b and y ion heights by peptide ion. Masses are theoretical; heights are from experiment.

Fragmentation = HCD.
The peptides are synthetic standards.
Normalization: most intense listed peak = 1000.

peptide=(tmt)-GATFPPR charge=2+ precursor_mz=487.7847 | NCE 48
175.119[570] (y1)
272.172[120] (y2)
287.192[160] (b1)
358.229[490] (b2)
369.224[260] (y3)
459.276[1000] (b3)
516.293[60] (y4)
606.345[330] (b4)
617.341[20] (y5)

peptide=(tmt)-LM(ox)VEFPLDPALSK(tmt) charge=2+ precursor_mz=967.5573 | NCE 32
343.254[190] (b1)
376.276[140] (y1)
463.308[190] (y2)
490.290[100] (b2)
576.392[80] (y3)
589.358[70] (b3)
647.429[20] (y4)
718.401[150] (b4)
744.482[1000] (y5)
859.509[50] (y6)
865.469[140] (b5)
972.593[10] (y7)
1069.646[180] (y8)
1075.606[10] (b7)
1190.633[150] (b8)
1216.714[60] (y9)
1345.756[30] (y10)
1444.825[20] (y11)

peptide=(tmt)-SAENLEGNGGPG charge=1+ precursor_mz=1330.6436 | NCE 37
173.092[130] (y2)
230.114[20] (y3)
317.202[250] (b1)
388.239[230] (b2)
517.282[540] (b3)
631.325[1000] (b4)
744.409[410] (b5)
873.452[390] (b6)
930.473[170] (b7)
1044.516[250] (b8)
1101.537[120] (b9)
1158.559[80] (b10)